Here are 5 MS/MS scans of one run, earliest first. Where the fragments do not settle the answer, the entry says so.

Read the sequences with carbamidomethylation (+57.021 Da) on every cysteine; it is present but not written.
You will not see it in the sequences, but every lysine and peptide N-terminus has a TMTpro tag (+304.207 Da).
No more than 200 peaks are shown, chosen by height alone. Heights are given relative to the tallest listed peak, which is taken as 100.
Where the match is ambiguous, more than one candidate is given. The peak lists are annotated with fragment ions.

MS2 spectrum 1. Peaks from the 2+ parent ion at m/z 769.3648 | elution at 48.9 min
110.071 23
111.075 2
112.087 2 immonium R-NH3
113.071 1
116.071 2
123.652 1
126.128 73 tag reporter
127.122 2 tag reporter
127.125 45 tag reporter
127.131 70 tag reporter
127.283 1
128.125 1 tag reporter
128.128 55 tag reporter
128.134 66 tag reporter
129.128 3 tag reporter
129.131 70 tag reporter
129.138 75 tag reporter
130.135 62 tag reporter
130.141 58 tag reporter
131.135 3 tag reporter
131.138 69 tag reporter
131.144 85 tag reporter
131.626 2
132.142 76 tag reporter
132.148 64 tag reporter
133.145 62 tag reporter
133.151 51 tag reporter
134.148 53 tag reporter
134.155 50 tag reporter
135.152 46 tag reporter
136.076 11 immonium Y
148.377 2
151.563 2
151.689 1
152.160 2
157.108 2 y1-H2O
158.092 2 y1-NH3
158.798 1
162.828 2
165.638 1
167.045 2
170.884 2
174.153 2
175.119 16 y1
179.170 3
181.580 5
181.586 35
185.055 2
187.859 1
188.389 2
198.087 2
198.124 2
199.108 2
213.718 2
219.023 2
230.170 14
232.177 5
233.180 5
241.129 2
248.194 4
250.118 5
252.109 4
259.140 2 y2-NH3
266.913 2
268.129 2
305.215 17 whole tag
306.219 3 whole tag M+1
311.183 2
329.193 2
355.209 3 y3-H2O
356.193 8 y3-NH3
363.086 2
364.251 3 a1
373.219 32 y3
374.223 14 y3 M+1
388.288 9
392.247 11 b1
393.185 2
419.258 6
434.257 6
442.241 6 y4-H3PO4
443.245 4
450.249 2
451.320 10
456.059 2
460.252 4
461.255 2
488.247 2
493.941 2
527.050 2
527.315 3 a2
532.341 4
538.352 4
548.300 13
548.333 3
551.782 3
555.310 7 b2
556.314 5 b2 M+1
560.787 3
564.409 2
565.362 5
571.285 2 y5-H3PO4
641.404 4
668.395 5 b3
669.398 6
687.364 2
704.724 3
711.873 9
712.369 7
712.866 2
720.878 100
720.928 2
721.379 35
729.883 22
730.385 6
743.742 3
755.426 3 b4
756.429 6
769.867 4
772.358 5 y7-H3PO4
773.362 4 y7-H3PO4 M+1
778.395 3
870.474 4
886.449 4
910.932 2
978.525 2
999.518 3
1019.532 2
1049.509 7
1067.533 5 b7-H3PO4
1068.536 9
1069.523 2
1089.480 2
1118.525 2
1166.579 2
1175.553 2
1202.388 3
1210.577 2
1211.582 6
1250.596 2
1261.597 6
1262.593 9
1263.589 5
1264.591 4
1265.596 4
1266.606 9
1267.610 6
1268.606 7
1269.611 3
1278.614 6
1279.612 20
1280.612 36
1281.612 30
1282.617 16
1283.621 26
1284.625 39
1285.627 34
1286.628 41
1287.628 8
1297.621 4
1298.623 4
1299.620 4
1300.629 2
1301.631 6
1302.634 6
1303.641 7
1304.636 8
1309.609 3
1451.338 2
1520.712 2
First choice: SYLSNES(ph)PTR
Assignment confidence: fairly confident
Competing matches: none close
Error: +0.3 ppm | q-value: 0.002

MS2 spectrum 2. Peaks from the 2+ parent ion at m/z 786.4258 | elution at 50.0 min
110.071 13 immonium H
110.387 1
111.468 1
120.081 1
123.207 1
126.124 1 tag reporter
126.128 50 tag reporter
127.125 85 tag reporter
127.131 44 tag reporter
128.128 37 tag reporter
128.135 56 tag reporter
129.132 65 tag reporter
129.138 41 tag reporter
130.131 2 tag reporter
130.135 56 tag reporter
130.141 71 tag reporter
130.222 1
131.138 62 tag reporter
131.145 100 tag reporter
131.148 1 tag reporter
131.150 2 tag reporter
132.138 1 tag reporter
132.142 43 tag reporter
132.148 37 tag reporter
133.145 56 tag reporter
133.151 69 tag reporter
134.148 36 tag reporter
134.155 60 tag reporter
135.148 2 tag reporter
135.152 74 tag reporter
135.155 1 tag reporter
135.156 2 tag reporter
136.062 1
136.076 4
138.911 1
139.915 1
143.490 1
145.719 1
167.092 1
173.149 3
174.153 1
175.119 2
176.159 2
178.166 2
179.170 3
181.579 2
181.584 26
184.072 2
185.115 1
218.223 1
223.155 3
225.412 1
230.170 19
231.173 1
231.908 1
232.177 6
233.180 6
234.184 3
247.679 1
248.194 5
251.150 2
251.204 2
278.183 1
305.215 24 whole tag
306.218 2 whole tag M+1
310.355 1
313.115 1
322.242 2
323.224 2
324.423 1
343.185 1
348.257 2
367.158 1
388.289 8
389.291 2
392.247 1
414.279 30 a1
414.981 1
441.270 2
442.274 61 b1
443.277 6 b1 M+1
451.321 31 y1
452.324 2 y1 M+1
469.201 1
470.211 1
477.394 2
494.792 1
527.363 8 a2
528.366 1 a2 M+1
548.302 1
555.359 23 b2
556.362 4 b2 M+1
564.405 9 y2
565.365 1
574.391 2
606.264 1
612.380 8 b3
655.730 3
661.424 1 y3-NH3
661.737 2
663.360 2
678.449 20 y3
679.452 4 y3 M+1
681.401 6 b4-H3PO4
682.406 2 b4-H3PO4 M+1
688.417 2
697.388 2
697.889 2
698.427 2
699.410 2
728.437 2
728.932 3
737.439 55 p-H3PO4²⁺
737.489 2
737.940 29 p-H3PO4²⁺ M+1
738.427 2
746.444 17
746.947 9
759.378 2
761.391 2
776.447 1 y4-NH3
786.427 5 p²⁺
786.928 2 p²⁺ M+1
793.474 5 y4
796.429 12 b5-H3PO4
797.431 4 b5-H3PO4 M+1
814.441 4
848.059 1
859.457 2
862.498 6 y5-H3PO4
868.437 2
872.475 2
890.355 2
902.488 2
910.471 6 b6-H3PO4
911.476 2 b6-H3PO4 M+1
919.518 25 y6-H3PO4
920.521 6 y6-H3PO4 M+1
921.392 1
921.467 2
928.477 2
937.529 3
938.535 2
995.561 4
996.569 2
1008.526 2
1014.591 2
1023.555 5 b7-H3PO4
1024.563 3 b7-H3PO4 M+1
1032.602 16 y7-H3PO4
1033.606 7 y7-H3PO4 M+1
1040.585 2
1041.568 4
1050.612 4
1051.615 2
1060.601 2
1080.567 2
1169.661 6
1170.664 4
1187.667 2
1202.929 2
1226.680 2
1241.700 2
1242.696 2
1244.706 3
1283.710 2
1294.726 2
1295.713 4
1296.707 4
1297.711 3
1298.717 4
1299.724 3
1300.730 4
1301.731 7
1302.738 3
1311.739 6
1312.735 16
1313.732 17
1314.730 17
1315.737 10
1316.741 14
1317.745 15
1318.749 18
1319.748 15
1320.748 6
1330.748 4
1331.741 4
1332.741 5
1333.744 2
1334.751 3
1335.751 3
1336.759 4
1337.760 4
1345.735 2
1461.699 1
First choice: HIGS(ph)DNLK
Assignment confidence: confident
Competing matches: none close
Error: +0.3 ppm | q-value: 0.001

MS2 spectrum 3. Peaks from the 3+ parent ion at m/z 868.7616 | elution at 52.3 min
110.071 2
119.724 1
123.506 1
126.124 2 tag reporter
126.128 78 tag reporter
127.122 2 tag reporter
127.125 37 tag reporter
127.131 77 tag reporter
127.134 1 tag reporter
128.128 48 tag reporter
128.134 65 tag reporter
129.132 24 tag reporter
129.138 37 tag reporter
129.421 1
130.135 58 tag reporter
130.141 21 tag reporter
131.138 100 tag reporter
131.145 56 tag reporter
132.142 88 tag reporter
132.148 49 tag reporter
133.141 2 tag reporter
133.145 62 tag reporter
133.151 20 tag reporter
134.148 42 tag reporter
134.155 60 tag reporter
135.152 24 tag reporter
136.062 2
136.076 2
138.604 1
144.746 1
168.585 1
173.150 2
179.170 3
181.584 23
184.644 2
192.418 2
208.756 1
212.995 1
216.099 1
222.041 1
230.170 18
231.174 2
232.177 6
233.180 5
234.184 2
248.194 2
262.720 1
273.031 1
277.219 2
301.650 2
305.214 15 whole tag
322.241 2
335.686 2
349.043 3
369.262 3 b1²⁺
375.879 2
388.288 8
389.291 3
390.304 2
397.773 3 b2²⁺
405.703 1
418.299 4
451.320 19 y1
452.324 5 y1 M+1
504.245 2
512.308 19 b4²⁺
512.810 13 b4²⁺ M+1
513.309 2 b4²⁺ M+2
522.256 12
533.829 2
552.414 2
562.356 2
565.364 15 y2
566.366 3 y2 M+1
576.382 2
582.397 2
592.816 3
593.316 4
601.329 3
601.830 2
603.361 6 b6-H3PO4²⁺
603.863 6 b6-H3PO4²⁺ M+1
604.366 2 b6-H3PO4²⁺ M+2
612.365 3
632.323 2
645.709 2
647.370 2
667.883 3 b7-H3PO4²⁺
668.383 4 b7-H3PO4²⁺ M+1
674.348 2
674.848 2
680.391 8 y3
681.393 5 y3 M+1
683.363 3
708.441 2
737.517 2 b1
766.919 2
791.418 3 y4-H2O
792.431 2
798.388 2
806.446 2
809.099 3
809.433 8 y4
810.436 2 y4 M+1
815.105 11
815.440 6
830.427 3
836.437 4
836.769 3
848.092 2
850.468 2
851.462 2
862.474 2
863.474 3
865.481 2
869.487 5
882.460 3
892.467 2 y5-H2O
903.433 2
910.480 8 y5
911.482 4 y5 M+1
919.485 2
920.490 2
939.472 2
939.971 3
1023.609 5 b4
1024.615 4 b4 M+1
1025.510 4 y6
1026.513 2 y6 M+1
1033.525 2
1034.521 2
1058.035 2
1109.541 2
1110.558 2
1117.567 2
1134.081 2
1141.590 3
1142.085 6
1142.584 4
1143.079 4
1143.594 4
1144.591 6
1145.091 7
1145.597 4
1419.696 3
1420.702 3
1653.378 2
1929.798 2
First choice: KGNDLS(ph)EM(ox)DTEDNK
Assignment confidence: confident
Competing matches: none close
Error: +0.8 ppm | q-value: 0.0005

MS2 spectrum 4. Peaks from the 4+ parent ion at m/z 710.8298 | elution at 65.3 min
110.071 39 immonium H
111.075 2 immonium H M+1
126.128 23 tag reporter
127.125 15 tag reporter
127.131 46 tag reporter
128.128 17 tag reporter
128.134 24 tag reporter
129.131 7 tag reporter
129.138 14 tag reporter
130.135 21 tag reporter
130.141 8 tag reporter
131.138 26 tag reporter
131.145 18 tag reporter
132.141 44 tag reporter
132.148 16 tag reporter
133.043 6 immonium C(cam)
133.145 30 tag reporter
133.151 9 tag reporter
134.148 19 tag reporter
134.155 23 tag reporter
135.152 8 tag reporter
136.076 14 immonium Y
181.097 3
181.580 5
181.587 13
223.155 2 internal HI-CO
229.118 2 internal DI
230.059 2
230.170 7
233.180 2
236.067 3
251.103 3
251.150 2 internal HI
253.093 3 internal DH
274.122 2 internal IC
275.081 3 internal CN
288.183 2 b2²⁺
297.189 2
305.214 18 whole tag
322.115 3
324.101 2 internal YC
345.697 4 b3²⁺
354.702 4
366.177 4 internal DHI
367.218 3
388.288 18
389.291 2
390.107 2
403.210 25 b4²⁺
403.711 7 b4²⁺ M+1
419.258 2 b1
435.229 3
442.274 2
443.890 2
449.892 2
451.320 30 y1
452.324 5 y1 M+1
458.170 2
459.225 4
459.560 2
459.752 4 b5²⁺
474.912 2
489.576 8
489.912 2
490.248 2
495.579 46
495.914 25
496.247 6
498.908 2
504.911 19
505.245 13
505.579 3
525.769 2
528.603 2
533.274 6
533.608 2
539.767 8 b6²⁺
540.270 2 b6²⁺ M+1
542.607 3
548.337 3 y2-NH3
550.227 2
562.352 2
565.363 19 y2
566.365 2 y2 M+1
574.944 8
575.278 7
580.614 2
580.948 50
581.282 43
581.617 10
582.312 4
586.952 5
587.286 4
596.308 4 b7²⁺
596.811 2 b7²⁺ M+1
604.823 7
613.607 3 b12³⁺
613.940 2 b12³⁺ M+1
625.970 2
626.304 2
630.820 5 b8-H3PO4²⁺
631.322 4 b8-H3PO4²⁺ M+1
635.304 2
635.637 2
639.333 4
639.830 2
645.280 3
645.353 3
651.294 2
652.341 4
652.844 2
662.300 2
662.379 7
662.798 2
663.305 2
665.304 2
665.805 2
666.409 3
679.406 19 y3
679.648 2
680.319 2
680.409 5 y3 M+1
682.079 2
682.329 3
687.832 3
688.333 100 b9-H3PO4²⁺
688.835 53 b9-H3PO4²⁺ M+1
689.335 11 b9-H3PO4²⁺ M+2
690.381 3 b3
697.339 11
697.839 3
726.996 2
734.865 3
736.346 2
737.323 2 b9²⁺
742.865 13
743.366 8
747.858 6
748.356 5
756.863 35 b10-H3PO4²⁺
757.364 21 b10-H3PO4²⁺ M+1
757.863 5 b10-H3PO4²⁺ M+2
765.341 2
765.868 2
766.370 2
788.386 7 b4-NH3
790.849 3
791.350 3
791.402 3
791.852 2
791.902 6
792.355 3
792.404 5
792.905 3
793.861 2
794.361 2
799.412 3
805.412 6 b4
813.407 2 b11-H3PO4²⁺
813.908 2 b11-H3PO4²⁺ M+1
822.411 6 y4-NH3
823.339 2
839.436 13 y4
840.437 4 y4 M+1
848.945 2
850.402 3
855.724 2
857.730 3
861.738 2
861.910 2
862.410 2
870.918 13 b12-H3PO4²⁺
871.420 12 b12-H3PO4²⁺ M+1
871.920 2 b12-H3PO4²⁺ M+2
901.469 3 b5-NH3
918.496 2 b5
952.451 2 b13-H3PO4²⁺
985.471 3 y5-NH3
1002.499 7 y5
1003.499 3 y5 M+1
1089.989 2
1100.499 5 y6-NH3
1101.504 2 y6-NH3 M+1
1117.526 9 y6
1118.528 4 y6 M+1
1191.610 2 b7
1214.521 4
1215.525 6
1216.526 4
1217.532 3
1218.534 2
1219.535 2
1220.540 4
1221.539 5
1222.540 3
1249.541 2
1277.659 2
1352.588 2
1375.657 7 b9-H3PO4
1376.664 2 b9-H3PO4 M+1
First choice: NRDDICLS(ph)DHIDYCNNK
Assignment confidence: confident
Competing matches: none close
Error: -0.5 ppm

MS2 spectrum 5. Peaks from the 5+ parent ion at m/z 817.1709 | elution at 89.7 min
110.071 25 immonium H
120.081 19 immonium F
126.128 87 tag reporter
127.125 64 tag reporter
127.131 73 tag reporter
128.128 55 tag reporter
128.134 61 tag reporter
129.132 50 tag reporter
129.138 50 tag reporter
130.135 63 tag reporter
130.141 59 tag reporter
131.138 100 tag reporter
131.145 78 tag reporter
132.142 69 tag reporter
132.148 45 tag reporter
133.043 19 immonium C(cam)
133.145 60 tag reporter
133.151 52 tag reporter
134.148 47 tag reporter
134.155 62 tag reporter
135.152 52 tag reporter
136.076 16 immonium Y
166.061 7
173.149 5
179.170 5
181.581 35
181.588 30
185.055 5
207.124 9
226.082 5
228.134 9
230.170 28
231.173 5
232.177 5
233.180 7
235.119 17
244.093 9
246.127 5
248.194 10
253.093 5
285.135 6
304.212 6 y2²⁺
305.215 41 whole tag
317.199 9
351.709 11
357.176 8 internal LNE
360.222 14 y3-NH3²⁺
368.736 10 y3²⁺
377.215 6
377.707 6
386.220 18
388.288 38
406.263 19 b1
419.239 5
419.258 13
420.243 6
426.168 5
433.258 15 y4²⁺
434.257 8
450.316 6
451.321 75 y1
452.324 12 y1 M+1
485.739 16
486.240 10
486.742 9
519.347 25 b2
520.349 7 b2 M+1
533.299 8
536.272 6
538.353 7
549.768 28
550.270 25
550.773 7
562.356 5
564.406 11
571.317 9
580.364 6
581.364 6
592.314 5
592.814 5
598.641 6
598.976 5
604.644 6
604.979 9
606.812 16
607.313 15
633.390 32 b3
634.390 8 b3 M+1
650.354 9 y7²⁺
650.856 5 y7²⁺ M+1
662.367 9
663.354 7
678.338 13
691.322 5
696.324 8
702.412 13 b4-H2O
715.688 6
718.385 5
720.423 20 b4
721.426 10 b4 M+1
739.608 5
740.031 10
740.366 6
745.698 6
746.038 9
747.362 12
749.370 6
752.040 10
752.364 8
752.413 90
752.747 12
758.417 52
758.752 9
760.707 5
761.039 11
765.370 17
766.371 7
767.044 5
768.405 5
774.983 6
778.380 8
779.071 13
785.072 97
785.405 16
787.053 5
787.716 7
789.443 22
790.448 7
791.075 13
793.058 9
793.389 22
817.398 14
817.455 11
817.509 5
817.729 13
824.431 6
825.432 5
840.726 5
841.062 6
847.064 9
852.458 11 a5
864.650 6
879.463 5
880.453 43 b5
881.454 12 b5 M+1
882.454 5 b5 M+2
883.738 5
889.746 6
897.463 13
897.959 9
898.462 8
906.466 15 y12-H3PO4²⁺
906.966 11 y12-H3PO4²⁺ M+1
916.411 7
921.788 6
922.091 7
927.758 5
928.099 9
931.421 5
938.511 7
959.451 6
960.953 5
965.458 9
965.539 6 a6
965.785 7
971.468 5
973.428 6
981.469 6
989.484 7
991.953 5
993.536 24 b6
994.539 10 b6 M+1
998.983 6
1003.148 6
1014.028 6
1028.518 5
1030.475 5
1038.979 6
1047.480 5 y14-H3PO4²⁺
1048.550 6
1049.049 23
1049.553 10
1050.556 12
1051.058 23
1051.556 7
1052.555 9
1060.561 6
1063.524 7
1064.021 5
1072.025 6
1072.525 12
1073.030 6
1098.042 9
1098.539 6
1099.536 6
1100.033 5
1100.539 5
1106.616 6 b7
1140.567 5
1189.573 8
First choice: TLNSCLLNECPHFS(ph)DS(ph)SNLEYRDEERK
Assignment confidence: tentative
Competing matches: TLNSCLLNECPHFS(ph)DSS(ph)NLEYRDEERK [tentative]

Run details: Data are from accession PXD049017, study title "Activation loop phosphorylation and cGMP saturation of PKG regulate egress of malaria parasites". Sample: Plasmodium falciparum 3D7. The study examines how stimulation loop phosphorylation (T695) and cGMP binding regulate the Plasmodium falciparum cGMP-dependent protein kinase PKG during egress. Schizonts from a PKG-GFP control line and rapamycin-treated T695A and T695E mutant lines were synchronised with compound 2, released for 15 minutes, and profiled by TMTpro 18-plex phosphoproteomics. All conditions are mixed in each run. Experimental condition: strain: 3D7; material: schizonts; treatment: compound 2 for 2 h then washout for 15 min; extract: phosphopeptides (SMOAC TiO2 and Fe-NTA), high pH reversed-phase fraction; tmt mix: PKG-GFP control, pkg T695A and pkg T695E lines (rapamycin treated), 3 biological x 2 technical replicates; fraction: 4. Protease used: trypsin. The instrument in this experiment was Orbitrap Eclipse; ions were fragmented by HCD.